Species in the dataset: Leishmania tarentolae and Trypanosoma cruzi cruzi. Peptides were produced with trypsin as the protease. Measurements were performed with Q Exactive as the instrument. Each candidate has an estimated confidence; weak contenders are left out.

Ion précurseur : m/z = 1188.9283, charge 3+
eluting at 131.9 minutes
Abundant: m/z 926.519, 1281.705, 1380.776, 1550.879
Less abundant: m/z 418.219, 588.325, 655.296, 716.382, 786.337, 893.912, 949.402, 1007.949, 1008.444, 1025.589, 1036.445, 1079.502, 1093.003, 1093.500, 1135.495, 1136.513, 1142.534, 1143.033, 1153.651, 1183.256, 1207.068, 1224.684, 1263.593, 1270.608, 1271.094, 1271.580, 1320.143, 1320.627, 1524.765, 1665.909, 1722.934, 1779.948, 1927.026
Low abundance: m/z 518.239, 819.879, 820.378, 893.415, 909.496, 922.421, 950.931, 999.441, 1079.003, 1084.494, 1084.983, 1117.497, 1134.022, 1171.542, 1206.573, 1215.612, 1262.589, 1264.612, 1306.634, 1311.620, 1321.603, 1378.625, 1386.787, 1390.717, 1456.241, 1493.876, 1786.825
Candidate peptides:
- GKGGSMHMYSVKNNFFGGN(deam)GIVGAQVPIGAGLGWR (prob. 95%)
Modifications: deamidation on N19; Theoretical neutral mass: 3563.7554 Da; Residues whose order the peaks leave open: G1-M6, S10-V11, N13-F15, G20-I21, P27-I28, G29-A30, G31-L32, G33-R35
Assigned peaks: [(418.219, "y3"), (518.239, "b6"), (588.325, "y5"), (655.296, "b7"), (716.382, "y7"), (786.337, "b8"), (819.879, "b15++"), (820.378, "b15++ 13C"), (893.415, "b16++"), (893.912, "b16++ 13C"), (909.496, "y9-NH3"), (926.519, "y9"), (949.402, "b9"), (999.441, "b19-NH3++"), (1007.949, "b19++"), (1008.444, "b19++ 13C"), (1025.589, "y10"), (1084.494, "b21-NH3++"), (1093.003, "b21++"), (1093.500, "b21++ 13C"), (1117.497, "b11-H2O"), (1134.022, "b22-NH3++"), (1135.495, "b11"), (1142.534, "b22++"), (1143.033, "b22++ 13C"), (1153.651, "y11"), (1183.256, "parent-NH3+++"), (1206.573, "b24++"), (1207.068, "b24++ 13C"), (1224.684, "y12"), (1263.593, "b12"), (1281.705, "y13"), (1311.620, "b26-NH3++"), (1380.776, "y14"), (1550.879, "y16"), (1665.909, "y17"), (1722.934, "y18"), (1779.948, "y19"), (1927.026, "y20")]